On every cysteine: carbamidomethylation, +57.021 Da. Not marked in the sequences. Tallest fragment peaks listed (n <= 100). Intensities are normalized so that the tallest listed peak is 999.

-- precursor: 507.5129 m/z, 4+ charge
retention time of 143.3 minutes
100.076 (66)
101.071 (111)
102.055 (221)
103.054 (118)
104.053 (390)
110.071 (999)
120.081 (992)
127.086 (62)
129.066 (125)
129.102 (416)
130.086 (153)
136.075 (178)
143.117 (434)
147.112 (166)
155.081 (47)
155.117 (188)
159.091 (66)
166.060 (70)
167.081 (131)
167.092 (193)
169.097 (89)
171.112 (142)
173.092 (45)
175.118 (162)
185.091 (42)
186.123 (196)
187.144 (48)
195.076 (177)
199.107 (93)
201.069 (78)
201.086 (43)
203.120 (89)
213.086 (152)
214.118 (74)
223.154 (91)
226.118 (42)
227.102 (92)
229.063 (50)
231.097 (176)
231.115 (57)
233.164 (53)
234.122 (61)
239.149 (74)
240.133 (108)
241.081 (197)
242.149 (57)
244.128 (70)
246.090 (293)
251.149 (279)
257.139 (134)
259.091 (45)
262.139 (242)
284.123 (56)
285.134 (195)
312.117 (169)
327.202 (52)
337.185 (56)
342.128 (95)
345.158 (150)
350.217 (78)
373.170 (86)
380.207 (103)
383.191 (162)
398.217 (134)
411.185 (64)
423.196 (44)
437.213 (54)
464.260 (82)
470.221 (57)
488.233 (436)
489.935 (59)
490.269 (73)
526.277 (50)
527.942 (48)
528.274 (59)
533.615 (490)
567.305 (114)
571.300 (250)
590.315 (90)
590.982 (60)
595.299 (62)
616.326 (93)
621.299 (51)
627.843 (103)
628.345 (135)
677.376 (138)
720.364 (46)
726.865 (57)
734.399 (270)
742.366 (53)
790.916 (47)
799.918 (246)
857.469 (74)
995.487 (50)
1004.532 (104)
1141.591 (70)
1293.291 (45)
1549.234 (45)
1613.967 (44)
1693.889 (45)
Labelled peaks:
- imm(H), 110.071
- imm(F), 120.081
- y13 3+, 533.615
- y4, 488.233
- AV-CO internal, 143.117
- y1-H2O, 129.102
- imm(M), 104.053
- MN internal, 246.090
- LH internal, 251.149
- y12 2+, 734.399
- y9 2+, 571.300
- y13 2+, 799.918
- y2, 262.139
- a1, 102.055
- b2-H2O, 241.081
- NV-CO internal, 186.123
- HF internal, 285.134
- a2, 231.097
- b3-H2O, 312.117
- y1, 147.112
- y1-NH3, 130.086
- VMN internal, 345.158
- AV internal, 171.112
- y11 2+, 677.376
- y10 2+ isotope, 628.345
- LHF internal, 398.217
- HF-CO internal, 257.139
- imm(Q), 101.071
- y8, 1004.532
- y10 2+, 627.843
- PED internal, 342.128
- y5, 616.326
- PE-CO internal, 199.107
- PE internal, 227.102
- LH-CO internal, 223.154
- y15 3+, 590.315
- VM-CO internal, 203.120
- y3-H2O, 373.170
- NVLH internal, 464.260
- VLH internal, 350.217
- y7, 857.469
- NV internal, 214.118
- y12 3+ isotope, 490.269
- y9, 1141.591
- y2-H2O, 244.128
- b4-H2O, 411.185
- y12 3+, 489.935
- LQ internal, 242.149
- y4-H2O, 470.221
- VM internal, 231.115
- NVL internal, 327.202
- HFLQ internal, 526.277
- y13-H2O 2+, 790.916
- EA-CO internal, 173.092
- b2, 259.091
- EA internal, 201.086
Sequence: EEAVMNVLHFLQKPEDK
Confidence in the match: 0.99
Modified residues: none
Molecular formula: C90H143N23O28S
Precursor mass error: +1.5 ppm
Protein match: Bm8921 (Bm8921, A0A0J9XNK3)
Residues: 230-246
Taxon: Brugia malayi
Stretches of unproven order: A3-V4, L11-Q12, P14-E15

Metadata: Sample from Brugia malayi. Conditions of this sample: material: microfilariae; time: microfilariae; treatment: PNGase F deglycosylation in 18O water; extract: total tryptic peptides (no enrichment). The sample was digested using trypsin. These are HCD spectra acquired on Q Exactive.